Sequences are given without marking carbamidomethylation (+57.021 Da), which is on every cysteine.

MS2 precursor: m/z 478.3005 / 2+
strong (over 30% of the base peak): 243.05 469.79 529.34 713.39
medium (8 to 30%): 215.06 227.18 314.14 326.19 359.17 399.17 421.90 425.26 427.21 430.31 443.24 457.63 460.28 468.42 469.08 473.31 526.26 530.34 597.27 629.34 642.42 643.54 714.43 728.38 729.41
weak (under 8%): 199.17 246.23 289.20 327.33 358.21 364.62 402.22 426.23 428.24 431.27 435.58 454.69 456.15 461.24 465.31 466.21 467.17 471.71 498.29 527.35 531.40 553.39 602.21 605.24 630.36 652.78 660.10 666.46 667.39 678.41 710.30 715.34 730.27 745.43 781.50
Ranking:
- IEAIVALAR (0.99)
Chemical formula: C43H78N12O12
Theoretical neutral mass: 954.5862 Da
Mass error: +0.2 ppm
Intensity explained: 48%
Bond coverage: 8 of 8
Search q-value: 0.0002
Measured neutral mass: 954.586 Da
Residues whose order the peaks leave open: none
Labelled peaks:
215.06 a2
243.05 b2
246.23 y2
314.14 b3
359.17 y3
399.17 a4
421.90 y8²⁺
427.21 b4
428.24 b4 isotope
430.31 y4
431.27 y4 isotope
498.29 a5
526.26 b5
527.35 b5 isotope
529.34 y5
597.27 b6
642.42 y6
710.30 b7
713.39 y7
714.43 y7 isotope
781.50 b8

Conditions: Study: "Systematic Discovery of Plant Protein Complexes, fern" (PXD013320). Taxonomy: Ceratopteris richardii. Conditions of this sample: run type: fraction series; material: frond extract; extract: native extract, size exclusion chromatography. The protein sample was treated with trypsin for digestion. For these measurements the instrument was Orbitrap Fusion. Fragment tolerance: 0.5 m/z.